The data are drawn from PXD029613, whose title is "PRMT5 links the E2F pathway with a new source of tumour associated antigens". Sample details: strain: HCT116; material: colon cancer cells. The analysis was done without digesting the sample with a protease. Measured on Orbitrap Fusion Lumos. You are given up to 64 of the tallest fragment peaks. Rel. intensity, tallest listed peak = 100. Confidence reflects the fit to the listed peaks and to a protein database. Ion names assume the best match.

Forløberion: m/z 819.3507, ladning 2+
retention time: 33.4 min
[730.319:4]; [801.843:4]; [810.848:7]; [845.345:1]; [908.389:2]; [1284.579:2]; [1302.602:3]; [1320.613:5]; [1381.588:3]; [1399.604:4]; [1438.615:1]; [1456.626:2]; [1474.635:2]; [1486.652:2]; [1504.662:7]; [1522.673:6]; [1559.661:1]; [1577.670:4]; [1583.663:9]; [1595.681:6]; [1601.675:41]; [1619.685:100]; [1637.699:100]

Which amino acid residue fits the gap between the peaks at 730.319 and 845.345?
For a gap of 115.026, the match is aspartate (D), with residue mass 115.027.

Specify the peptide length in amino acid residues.
Residue count: 13.

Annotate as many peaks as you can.
730.32,y6
845.35,y7 +D
1320.61,y10 +RYR
1522.67,y12 +SD
908.39,b7
1284.58,b10 +GYR
1399.60,b11 +D
1456.63,b12 +G
1302.60,y10-H2O
1504.66,y12-H2O
1381.59,b11-H2O
1438.62,b12-H2O
810.85,precursor-NH3^2+
1637.70,precursor

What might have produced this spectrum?
DSDRYRDGYRDGY
Confidence: high, 99%
Runners-up: none found

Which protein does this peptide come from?
Eukaryotic translation initiation factor 4B (EIF4B, P23588), residues 229 to 241.